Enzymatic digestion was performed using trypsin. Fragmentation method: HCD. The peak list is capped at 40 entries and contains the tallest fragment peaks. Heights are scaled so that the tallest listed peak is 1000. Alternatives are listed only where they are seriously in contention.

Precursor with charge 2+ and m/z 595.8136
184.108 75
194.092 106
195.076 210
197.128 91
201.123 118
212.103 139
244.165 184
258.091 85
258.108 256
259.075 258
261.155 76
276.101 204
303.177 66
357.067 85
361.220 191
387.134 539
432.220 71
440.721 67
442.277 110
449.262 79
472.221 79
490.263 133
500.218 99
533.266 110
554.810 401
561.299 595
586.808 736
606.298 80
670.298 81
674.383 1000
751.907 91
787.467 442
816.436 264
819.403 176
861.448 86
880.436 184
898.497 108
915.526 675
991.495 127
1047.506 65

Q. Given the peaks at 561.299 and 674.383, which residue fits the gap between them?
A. It works out to 113.084, which fits leucine or isoleucine (L/I) (residue mass 113.084).

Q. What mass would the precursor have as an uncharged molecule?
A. Multiplying (m/z − 1.00728) by 2 gives a neutral mass of 1189.613 Da.

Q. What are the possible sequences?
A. QM[+15.9949]QILAESVR [very strong, 99%]

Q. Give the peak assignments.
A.
212.103	b2-CH4SO
258.091	b2-H2O
259.075	b2-NH3
276.101	b2
361.220	y3
387.134	b3-NH3
449.262	y8-H2O++
490.263	y4
500.218	b4-NH3
561.299	y5
586.808	parent-H2O++
674.383	y6
787.467	y7
898.497	y8-NH3
915.526	y8

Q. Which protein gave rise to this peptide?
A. Arginine--tRNA ligase (argS, Q8KGF3), residues 166 to 175.

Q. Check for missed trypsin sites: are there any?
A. No missed cleavages.

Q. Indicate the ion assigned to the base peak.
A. For m/z 674.383, the assignment is y6: the last 6 residues (LAESVR), charge 1+.

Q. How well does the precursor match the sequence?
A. That is an error of +0.1 ppm, since the calculated m/z is 595.8135.